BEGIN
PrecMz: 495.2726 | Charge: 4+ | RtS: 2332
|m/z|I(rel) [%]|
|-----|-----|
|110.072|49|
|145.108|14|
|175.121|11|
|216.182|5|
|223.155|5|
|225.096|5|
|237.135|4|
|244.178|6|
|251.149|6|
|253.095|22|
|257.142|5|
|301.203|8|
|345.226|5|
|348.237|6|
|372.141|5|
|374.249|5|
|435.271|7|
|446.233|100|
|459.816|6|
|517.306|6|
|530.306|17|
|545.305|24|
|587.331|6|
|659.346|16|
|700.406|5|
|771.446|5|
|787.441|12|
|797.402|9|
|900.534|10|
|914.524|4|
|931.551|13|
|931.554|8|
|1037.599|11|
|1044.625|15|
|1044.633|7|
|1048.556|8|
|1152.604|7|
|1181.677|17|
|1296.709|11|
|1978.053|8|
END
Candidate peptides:
1) (itraq4)-VSDVHDHLK(itraq4)EGQAVR, very high, 99%
Chemical formula: C79[13C]6H140N26[15N]2O26 | Bond coverage: 11 of 14 | From protein: Polyribonucleotide nucleotidyltransferase (pnp, B5EMD4) | Organism: Acidithiobacillus ferrooxidans | Measured neutral mass: 1977.061 Da | Order not shown by the fragments: S2-D3, G11-Q12, A13-V14
Ions assigned: 175.12 [y1 +R]; 345.23 [y3 +AV]; 530.31 [y5 +GQ]; 659.35 [y6 +E]; 931.55 [y7 +K(itraq4)]; 1044.63 [y8 +L]; 1181.68 [y9 +H]; 1296.71 [y10 +D]; 244.18 [b1 +(itraq4)-V]; 446.23 [b3 +SD]; 545.31 [b4 +V]; 797.40 [b6 +HD]; 257.14 [y5-NH3++]; 914.52 [y7-NH3]; 216.18 [a1]; 223.16 [HL-CO internal]; 225.10 [HD-CO internal]; 237.14 [VH internal]; 251.15 [HL internal]; 253.10 [HD internal]; 587.33 [K(itraq4)EGQ internal]; 110.07 [immonium H]; 145.11 [intact tag]

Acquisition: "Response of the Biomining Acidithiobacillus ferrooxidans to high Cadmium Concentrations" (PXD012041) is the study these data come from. Taxonomy: Acidithiobacillus ferrooxidans ATCC 53993. Cleaved with trypsin. Instrument of acquisition: TripleTOF 5600.